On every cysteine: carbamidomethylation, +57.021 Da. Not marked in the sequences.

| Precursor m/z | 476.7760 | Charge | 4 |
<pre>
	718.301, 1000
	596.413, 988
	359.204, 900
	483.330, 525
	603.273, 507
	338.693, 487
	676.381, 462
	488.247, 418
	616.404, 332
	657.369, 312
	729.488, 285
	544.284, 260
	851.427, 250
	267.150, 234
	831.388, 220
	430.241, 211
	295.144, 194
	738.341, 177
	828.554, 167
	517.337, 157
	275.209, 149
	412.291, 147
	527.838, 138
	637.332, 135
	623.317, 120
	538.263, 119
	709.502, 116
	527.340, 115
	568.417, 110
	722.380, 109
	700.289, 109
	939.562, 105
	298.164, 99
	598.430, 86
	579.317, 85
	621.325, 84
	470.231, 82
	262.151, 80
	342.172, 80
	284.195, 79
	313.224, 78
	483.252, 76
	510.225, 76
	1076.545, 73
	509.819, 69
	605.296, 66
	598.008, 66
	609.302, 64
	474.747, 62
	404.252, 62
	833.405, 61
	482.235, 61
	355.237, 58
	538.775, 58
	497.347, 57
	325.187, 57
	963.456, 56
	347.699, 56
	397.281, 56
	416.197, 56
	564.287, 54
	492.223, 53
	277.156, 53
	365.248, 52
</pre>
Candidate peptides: {"LDGHSIVEPQVIVLEKK": "99%"}
Modifications: none | Monoisotopic mass: 1903.0779 Da | Share of listed intensity explained: 20% | Cleavages seen: 11 of 16 | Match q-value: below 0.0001 | From protein: Calcineurin-like phosphoesterase domain-containing protein (MXAN_4186, Q1D4R2) | Protein positions: 200-216 | Organism: Myxococcus xanthus
Marked peaks: y5 616.404, y6 729.488, b8 851.427, y7 828.554, y4 517.337, y2 275.209, y9++ isotope 527.838, b6 623.317, y9++ 527.340, b7 722.380, b5 510.225, b10 1076.545, b9++ 474.747, y3 404.252, b8-H2O 833.405, a5 482.235, b10++ 538.775, b5-H2O 492.223, y6++ 365.248

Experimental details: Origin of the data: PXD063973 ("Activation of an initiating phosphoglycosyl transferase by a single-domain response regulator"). Taxon: Myxococcus xanthus DK 1622. Experimental condition: strain: DK1622 background; material: cells. Enzyme: trypsin. Data were collected with HCD fragmentation on Orbitrap Exploris 480.